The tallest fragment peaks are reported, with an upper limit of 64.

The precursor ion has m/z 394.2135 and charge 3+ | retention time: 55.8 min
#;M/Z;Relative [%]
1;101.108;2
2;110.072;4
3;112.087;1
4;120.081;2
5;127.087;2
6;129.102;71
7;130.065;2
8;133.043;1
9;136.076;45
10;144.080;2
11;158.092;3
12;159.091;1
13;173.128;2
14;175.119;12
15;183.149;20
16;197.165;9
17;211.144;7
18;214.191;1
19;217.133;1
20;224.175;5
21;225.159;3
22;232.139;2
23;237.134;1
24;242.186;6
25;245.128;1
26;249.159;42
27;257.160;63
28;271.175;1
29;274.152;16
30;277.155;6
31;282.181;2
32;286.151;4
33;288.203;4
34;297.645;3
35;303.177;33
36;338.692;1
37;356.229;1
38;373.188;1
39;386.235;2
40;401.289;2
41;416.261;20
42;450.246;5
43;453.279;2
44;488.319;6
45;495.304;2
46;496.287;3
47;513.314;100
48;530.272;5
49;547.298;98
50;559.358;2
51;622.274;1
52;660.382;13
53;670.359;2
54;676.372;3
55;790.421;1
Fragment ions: y1 = 175.119; y2 = 288.203; y3 = 401.289; y4 = 488.319; y5 = 559.358; y7 = 790.421; b6 = 622.274; y1-17 = 158.092; y2-17 = 271.175; a2 = 127.087; immonium H = 110.072; immonium R-17 = 112.087; immonium C(cam) = 133.043
What it could be: {"GPVHC[Carbamidomethyl]AASILR": 0.90}
Chemical formula: C50H85N17O14S | Monoisotopic mass: 1179.6183 Da | Mass error: +0.3 ppm | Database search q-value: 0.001 | Organism: Mus musculus | Observed mass: 1179.619 Da | Residues whose order the peaks leave open: G1-H4, C5-A6

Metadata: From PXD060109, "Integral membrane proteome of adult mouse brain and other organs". Organism(s): Mus musculus. Recorded for this sample: genotype: wild type; material: intestine; extract: integral membrane fraction (carbonate-extracted); time: adult. The protease used was trypsin.